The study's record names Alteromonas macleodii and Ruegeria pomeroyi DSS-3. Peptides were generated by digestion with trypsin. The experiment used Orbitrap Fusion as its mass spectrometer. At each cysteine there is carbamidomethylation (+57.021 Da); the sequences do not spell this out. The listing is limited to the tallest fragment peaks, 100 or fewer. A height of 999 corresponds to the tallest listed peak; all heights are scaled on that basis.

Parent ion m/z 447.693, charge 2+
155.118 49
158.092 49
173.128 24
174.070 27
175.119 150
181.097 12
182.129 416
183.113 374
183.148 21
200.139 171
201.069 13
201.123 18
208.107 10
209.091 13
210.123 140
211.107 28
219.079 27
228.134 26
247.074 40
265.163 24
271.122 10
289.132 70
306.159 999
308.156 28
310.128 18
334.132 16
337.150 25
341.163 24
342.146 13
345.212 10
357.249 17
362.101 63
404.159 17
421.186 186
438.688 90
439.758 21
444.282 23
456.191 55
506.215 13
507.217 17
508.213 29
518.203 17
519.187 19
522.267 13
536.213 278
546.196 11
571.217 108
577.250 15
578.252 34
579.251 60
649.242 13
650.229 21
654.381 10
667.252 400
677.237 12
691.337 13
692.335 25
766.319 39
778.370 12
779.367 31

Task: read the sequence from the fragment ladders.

The neutral mass of the precursor (m/z 447.693, 2+) is 893.371 Da.

We read the y series from the C-terminus, starting from water plus a proton (19.018):
y1 175.119: +156.101 = R
y2 306.159: +131.040 = M
y3 421.186: +115.027 = D
y4 536.213: +115.027 = D
y5 667.252: +131.039 = M
y6 766.319: +99.067 = V
Last y -> MH+ (whole peptide): 128.06 = Q

The peptide that matches is QVMDDMR, with a calculated mass of 893.374 Da.

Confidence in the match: near certain
Peak identities:
158.092  y1-NH3
175.119  y1
200.139  a2
210.123  b2-H2O
211.107  b2-NH3
219.079  int. MD-CO
228.134  b2
247.074  int. MD
289.132  y2-NH3
306.159  y2
334.132  y5++
341.163  b3-H2O
342.146  b3-NH3
362.101  int. MDD
404.159  y3-NH3
421.186  y3
438.688  parent-H2O++
456.191  b4-H2O
518.203  y4-H2O
519.187  y4-NH3
536.213  y4
571.217  b5-H2O
649.242  y5-H2O
650.229  y5-NH3
667.252  y5
766.319  y6